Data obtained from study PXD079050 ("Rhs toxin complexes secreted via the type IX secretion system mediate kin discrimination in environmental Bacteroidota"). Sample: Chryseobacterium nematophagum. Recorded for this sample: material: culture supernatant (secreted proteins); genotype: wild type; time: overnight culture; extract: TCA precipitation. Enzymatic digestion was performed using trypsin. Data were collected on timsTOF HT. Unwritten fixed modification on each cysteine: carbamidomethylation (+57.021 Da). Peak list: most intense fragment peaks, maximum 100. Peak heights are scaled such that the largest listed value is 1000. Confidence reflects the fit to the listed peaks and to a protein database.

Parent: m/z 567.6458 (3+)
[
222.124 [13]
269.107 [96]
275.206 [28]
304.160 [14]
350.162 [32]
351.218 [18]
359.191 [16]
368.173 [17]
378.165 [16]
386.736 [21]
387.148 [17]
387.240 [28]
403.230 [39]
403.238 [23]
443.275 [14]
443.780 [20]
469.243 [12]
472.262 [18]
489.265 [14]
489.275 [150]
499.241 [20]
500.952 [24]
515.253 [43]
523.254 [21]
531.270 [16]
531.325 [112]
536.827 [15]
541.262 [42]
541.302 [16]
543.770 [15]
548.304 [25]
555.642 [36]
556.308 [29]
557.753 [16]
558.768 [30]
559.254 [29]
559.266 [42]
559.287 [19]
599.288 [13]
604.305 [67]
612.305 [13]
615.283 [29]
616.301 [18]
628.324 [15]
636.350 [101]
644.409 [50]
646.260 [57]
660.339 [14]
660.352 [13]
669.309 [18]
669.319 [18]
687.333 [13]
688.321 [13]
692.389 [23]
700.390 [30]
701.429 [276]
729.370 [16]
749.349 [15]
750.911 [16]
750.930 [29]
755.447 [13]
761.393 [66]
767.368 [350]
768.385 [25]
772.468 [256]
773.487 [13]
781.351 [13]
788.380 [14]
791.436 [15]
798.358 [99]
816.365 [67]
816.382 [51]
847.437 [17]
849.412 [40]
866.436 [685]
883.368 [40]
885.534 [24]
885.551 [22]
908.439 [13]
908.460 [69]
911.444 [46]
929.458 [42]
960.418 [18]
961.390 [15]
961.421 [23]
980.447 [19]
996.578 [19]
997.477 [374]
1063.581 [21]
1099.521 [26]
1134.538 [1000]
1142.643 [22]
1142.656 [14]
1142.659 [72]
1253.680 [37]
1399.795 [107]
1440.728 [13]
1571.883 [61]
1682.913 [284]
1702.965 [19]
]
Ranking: {"Q[+0.9840]ATKEAGEIAGLKVER": "very strong"}
Mods: deamidation on Q1
Share of listed intensity explained: 27%
Backbone bonds with an ion: 13 of 15
Source protein: Chaperone protein DnaK (dnaK, A0A3M7LBM4)
Protein positions: 150-165
Species: Chryseobacterium nematophagum
Observed mass: 1699.916 Da
Residues the ladder does not order: A6-G7, E15-R16
Peak labels:
- y2+, 304.16
- y3+, 403.23
- y4+, 531.33
- y5+, 644.41
- y6+, 701.43
- y6++, 351.22
- y7+, 772.47
- y7++, 386.74
- y8+, 885.55
- y8++, 443.28
- y11+, 1142.66
- y12++, 636.35
- y13+, 1399.80
- y13++, 700.39
- y14++, 750.93
- y14+++, 500.95
- y15+, 1571.88
- b5+, 559.27
- b7+, 687.33
- b8+, 816.37
- b9+, 929.46
- y7-NH3+, 755.45
- y9-H2O+, 996.58
- y12-H2O+, 1253.68
- b5-H2O+, 541.26
- b6-H2O+, 612.31
- b7-H2O+, 669.32
- b8-H2O+, 798.36
- b9-H2O+, 911.44
- a8+, 788.38
- int TKE, 359.19
- int EAGE, 387.15